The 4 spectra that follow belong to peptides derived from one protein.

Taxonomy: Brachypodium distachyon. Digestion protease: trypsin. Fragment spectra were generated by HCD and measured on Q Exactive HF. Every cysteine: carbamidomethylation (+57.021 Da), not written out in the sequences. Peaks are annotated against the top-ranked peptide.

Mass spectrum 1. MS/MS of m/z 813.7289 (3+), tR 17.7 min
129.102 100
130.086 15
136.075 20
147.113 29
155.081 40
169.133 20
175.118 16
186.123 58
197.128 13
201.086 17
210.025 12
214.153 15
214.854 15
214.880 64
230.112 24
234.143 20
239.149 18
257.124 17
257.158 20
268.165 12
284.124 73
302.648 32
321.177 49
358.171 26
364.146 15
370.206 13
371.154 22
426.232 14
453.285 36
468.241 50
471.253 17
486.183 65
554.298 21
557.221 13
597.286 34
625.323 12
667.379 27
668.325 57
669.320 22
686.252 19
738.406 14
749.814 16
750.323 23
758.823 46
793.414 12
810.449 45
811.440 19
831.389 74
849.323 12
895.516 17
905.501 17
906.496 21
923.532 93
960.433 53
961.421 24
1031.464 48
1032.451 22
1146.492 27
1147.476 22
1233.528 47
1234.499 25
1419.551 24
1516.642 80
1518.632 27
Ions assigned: y1 at 147.113, y2 at 234.143, y3 at 321.177, y4 at 468.241, y5 at 597.286, y6 at 668.325, y7 at 831.389, y8 at 960.433, y9 at 1031.464, y10 at 1146.492, y11 at 1233.528, y14 at 1516.642, y14(2+) at 758.823, b2 at 186.123, b3 at 257.158, b5 at 453.285, b8 at 810.449, b9 at 923.532, y1-18 at 129.102, y1-17 at 130.086, y14-18(2+) at 749.814, b3-18 at 239.149, b8-17 at 793.414, b9-17 at 906.496, int. PG at 155.081, int. PV-28 at 169.133, int. PV at 197.128, int. AE at 201.086, int. TQ at 230.112, int. QQ at 257.124, int. APV at 268.165, int. PGE at 284.124, int. TQQ at 358.171, int. QQL at 370.206, int. PGES at 371.154, int. PVTQ at 426.232, int. TQQL at 471.253, int. PGESD at 486.183, int. PGESDA at 557.221, int. PVTQQL at 667.379, imm(Y) at 136.075
Candidate sequences:
  GKAPVTQQLPGESDAEYAEFSSK - very strong

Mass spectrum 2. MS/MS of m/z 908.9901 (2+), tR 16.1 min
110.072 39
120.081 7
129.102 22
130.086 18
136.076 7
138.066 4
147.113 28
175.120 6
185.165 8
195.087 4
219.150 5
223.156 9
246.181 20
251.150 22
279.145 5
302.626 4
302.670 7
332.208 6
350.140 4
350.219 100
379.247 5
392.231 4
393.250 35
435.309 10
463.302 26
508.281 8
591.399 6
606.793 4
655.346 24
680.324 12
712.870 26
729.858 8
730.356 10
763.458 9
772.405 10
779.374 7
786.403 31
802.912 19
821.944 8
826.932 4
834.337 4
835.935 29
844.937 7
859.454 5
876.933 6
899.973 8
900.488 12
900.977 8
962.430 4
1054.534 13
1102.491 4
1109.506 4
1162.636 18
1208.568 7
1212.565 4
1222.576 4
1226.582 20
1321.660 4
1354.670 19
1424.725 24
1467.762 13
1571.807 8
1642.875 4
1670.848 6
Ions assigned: y1 at 147.113, y2 at 246.181, y3 at 393.250, y4 at 508.281, y5 at 655.346, y8 at 1054.534, y10 at 1226.582, y11 at 1354.670, y12 at 1467.762, y13(2+) at 802.912, y14(2+) at 859.454, b3 at 350.219, b4 at 463.302, b5 at 591.399, b10 at 1162.636, b12 at 1424.725, b12(2+) at 712.870, b13 at 1571.807, b13(2+) at 786.403, b14 at 1670.848, b14(2+) at 835.935, y1-18 at 129.102, y1-17 at 130.086, y10-18 at 1208.568, b3-18 at 332.208, b14-18(2+) at 826.932, a2 at 185.165, a4 at 435.309, a14 at 1642.875, p-18(2+) at 899.973, int. LH-28 at 223.156, int. LH at 251.150, int. HLK at 379.247, imm(H) at 110.072, imm(F) at 120.081
Candidate sequences:
  VLHLKGDRQDFDFVK - very strong

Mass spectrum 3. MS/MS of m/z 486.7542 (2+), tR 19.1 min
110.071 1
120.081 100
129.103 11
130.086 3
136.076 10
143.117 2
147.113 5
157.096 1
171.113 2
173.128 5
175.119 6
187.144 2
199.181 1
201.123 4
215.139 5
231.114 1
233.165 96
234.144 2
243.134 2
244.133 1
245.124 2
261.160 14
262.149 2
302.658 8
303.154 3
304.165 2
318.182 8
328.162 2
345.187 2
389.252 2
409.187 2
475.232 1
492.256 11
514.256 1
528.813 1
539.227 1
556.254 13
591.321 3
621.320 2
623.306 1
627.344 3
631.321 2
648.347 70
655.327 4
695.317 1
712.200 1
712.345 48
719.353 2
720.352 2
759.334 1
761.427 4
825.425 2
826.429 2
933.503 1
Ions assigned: y1 at 175.119, y2 at 262.149, y3 at 409.187, y4 at 556.254, y5 at 655.327, y5(2+) at 328.162, y6 at 712.345, y7 at 825.425, b2 at 261.160, b3 at 318.182, y2-17 at 245.124, y3-64 at 345.187, y4-64 at 492.256, y4-17 at 539.227, y5-64 at 591.321, y6-64 at 648.347, y6-17 at 695.317, y7-64 at 761.427, a2 at 233.165, int. GV-28 at 129.103, int. IG-28 at 143.117, int. GV at 157.096, int. IG at 171.113, int. GVF at 304.165, imm(F) at 120.081
Candidate sequences:
  FIGVFM(+15.99)SR - very strong

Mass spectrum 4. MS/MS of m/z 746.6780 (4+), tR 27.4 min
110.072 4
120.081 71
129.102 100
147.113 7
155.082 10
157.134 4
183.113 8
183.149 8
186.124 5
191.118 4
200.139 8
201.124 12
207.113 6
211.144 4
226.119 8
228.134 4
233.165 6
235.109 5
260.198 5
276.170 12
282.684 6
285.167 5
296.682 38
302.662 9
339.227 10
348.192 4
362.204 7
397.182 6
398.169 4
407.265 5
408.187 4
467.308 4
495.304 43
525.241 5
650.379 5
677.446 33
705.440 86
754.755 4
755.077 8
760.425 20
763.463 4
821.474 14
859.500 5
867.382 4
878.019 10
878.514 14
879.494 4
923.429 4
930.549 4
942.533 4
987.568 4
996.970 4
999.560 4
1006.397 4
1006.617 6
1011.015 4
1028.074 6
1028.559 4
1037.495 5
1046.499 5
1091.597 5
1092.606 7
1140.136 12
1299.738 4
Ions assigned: y1 at 147.113, y2 at 260.198, y3 at 407.265, y6 at 650.379, y7 at 763.463, y8 at 878.514, y12 at 1299.738, y15(2+) at 821.474, y16(2+) at 878.019, y21(2+) at 1091.597, y22(2+) at 1140.136, y22(3+) at 760.425, b3 at 285.167, b5 at 495.304, b6(2+) at 296.682, b7 at 705.440, b9 at 859.500, b10 at 930.549, b11 at 987.568, y1-18 at 129.102, a5 at 467.308, a7 at 677.446, int. PG at 155.082, int. PI-28 at 183.149, int. PI at 211.144, int. PGA at 226.119, int. PGAGN at 397.182, int. PGAGNQ at 525.241, imm(H) at 110.072, imm(F) at 120.081
Candidate sequences:
  AGRPIPIPGAGNQITQLGHVKDLATAFIK - very strong

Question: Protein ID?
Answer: NAD-dependent epimerase/dehydratase domain-containing protein (LOC100821428, I1IIN2).

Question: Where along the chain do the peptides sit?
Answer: FIGVFMSR (64-71), GKAPVTQQLPGESDAEYAEFSSK (86-108), VLHLKGDRQDFDFVK (109-123), AGRPIPIPGAGNQITQLGHVKDLATAFIK (231-259).

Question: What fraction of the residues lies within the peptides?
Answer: The peptides cover 75 of the 378 residues, i.e. 20%.